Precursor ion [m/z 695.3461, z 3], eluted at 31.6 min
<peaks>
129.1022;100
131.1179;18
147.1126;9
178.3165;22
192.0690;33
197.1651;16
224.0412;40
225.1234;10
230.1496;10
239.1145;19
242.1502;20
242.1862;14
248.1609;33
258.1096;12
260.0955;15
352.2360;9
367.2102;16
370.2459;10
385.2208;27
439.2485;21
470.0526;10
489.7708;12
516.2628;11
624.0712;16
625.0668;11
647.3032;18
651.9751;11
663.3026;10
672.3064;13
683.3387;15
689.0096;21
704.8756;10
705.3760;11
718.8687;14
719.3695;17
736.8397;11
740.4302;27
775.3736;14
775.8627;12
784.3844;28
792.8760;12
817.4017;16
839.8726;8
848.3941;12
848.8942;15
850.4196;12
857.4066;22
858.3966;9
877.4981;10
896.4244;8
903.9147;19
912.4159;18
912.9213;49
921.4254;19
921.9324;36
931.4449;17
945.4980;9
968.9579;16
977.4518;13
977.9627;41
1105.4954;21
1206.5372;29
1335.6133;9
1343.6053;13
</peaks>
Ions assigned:
ion	m/z
y1 +K	147.1126
y2 +T	248.1609
y3 +H	385.2208
y4 +M	516.2628
y5 +M	647.3032
y7 +GL	817.4017
y8 +N	931.4449
y9 +C[Propionamide]	1105.4954
y10 +T	1206.5372
y11 +H	1343.6053
y11++	672.3064
y14++ +AGI	792.8760
y15++ +E	857.4066
y16++ +Q	921.4254
y17++ +L	977.9627
b2 +KL	242.1862
b3 +Q	370.2459
b7	740.4302
b8 +H	877.4981
b8++	439.2485
b9++ +T	489.7708
b13++	718.8687
b14++ +M	784.3844
b17++ +MHT	968.9579
y1-H2O	129.1022
y2-H2O	230.1496
y3-H2O	367.2102
y11-H2O++	663.3026
y15-H2O++	848.3941
y15-NH3++	848.8942
y16-H2O++	912.4159
y16-NH3++	912.9213
b3-H2O	352.2360
b14-H2O++	775.3736
b14-NH3++	775.8627
prec-H2O+++	689.0096
int(HT)	239.1145
int(LQ)	242.1502
int(QE)	258.1096
b13++ isotope	719.3695
y16++ isotope	921.9324
Candidates, best first: {"KLQEAGIHTC[Propionamide]NGLMMHTK with an M+1 precursor": "high"}
Mods: propionamide on C10; Calculated mass: 2082.0173 Da; Matched intensity: 72%; Bond coverage: 14 of 17; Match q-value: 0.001; Order taken from the database: A5-I7, G12-L13

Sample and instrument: The sample: organism: Arabidopsis thaliana; material: recombinant DMC1 protein purified from Escherichia coli; treatment: in vitro ubiquitination assay. The digestion used trypsin. The measurements were made on Orbitrap Fusion Lumos.